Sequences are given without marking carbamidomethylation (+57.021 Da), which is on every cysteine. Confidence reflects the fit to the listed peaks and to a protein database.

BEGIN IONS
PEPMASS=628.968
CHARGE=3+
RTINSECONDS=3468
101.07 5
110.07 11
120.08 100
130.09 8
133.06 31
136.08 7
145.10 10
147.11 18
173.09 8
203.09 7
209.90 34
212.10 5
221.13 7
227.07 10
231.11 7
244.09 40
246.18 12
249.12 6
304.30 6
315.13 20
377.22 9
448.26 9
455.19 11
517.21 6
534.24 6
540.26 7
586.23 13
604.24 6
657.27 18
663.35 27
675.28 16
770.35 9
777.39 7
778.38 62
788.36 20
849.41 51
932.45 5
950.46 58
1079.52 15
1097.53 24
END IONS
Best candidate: DQAMASALFTADSQAMVK
Estimated probability: 99%
Mods: none
Share of listed intensity explained: 84%
Observed mass: 1883.882 Da
Annotated peaks: imm. F 120.08, y7+ 778.38, y9+ 950.46, y8+ 849.41, b2+ 244.09, y6+ 663.35, y10+ 1097.53, b8+ 788.36, b3+ 315.13, b7-H2O+ 657.27, y1+ 147.11, b7+ 675.28, y10-H2O+ 1079.52, b6-H2O+ 586.23, y2+ 246.18, b2-NH3+ 227.07, int TA-CO 145.10, b8-H2O+ 770.35, y3+ 377.22, y4+ 448.26, int TA 173.09, y1-NH3+ 130.09, int FT-H2O 231.11, y10-H2O++ 540.26, int FT-CO 221.13, int AM 203.09, b6+ 604.24, b5+ 517.21, int FT 249.12, y9-H2O+ 932.45, imm. Q 101.07

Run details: The specimen is from Homo sapiens. Experimental condition: strain: U2OS; material: cells; method: Q Exactive HF; fraction: F4. Proteolysis: trypsin. Fragmentation type: HCD.